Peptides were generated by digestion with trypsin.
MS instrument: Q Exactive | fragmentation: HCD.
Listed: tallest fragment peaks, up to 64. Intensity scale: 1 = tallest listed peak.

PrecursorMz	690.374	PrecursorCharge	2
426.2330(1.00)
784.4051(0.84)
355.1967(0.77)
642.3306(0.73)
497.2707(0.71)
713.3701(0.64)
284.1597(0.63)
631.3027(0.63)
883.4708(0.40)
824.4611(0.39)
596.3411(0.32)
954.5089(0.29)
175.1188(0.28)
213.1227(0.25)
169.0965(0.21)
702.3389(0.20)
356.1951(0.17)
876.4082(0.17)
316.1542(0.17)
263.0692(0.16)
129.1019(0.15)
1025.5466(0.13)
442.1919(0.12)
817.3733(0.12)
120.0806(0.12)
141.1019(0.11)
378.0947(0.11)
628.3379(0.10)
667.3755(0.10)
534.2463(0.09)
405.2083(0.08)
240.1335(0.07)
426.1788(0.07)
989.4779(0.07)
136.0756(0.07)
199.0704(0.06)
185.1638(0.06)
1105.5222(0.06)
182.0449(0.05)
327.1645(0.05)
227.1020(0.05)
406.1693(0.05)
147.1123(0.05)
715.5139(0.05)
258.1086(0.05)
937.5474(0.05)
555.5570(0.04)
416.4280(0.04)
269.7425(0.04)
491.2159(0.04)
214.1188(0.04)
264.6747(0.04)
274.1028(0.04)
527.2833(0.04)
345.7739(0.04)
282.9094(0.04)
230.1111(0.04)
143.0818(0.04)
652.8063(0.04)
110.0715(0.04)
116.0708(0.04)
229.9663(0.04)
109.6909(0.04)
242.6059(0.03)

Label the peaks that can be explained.
y1 +R (175.1188), y8 (642.3306), y9 +A (713.3701), y10 +A (784.4051), y11 +V (883.4708), y12 +A (954.5089), y13 +A (1025.5466), b2 +[Acetyl]-AV (213.1227), b3 +A (284.1597), b4 +A (355.1967), b5 +A (426.2330), b6 +A (497.2707), b7 +V (596.3411), b8 +A (667.3755), int AP-CO (141.1019), int AA (143.0818), int AP (169.0965), int AAA (214.1188), int AAP (240.1335)

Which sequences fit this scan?
#1 [Acetyl]-AVAAAAVAAPAGGGGAR (0.99)
Further peaks fit a co-eluting peptide: KVQEEFDIDM[Oxidation]DAPETER, 3+, precursor 689.98. Ions: y3 (405.2083), y4 (534.2463), y5 (631.3027), y6 (702.3389), b7 (876.4082)